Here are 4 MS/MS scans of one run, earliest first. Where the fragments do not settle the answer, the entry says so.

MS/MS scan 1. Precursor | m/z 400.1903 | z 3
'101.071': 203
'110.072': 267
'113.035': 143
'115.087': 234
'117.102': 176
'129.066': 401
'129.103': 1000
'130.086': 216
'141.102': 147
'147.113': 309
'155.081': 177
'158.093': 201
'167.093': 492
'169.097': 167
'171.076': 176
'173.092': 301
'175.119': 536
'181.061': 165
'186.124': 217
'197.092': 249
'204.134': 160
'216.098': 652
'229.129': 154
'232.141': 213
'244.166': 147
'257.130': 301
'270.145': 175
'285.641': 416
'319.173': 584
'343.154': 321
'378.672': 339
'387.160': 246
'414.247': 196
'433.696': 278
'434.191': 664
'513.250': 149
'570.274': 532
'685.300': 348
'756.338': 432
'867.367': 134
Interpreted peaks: y1+ (175.119); y2+ (232.141); y3+ (319.173); y4+ (513.250); y4++ (257.130); y5+ (570.274); y5++ (285.641); y6+ (685.300); y6++ (343.154); y7+ (756.338); y7++ (378.672); b2+ (216.098); y1-NH3+ (158.093); y8-NH3+ (867.367); y8-H2O++ (433.696); y8-NH3++ (434.191); imm. Q (101.071); imm. H (110.072)
Matches:
#1 TNVQADGH(cam)SGR (confidence 90%)
Modified residues: carbamidomethylation on H8 | Mass error: +0.3 ppm | Bonds covered: 8 of 10 | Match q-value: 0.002

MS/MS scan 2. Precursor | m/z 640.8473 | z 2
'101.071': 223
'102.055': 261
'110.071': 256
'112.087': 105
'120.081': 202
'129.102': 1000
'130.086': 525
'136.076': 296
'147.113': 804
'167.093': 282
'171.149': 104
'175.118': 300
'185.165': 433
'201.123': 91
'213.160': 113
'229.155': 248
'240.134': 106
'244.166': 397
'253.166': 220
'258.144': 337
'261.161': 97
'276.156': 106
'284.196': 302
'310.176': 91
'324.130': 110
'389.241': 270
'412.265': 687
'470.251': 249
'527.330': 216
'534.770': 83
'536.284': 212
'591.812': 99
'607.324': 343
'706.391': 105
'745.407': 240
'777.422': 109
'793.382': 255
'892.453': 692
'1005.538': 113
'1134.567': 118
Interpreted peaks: y1+ (147.113); y2+ (276.156); y3+ (389.241); y7+ (745.407); y8++ (470.251); y9++ (534.770); b2+ (213.160); b4+ (536.284); b5+ (607.324); b6+ (706.391); b7+ (777.422); b8+ (892.453); b9+ (1005.538); b10+ (1134.567); y1-H2O+ (129.102); y1-NH3+ (130.086); y2-H2O+ (258.144); a2+ (185.165); int. EH(cam) (324.130); imm. E (102.055); imm. H (110.071)
Matches:
#1 VIEH(cam)AVADLEK (confidence 75%)
#2 something unlisted (confidence 25%)

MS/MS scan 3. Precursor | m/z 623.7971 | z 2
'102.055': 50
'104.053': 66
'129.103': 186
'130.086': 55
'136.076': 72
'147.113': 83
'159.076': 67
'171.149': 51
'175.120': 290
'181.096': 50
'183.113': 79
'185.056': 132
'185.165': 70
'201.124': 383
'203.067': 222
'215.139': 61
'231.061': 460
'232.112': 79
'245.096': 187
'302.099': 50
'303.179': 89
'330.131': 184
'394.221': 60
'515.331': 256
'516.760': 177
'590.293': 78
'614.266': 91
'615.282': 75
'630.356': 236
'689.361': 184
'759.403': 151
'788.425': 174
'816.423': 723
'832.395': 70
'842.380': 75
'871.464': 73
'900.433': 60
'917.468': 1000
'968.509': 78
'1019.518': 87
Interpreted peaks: nothing assigned
Matches: no confident match

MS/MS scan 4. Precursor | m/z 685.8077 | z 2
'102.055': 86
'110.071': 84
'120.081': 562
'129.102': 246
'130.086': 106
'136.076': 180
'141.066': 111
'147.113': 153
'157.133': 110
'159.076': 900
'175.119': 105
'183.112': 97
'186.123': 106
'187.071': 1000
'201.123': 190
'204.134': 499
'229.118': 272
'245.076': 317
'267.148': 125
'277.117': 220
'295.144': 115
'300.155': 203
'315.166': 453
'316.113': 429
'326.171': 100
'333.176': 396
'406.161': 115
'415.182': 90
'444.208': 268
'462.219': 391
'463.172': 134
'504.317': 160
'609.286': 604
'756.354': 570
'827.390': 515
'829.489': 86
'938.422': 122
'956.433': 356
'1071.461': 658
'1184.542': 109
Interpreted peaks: nothing assigned
Matches: not identified

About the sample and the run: Proteins were digested with trypsin. The peptide ions were fragmented by HCD; the mass spectrometer was Q Exactive HF.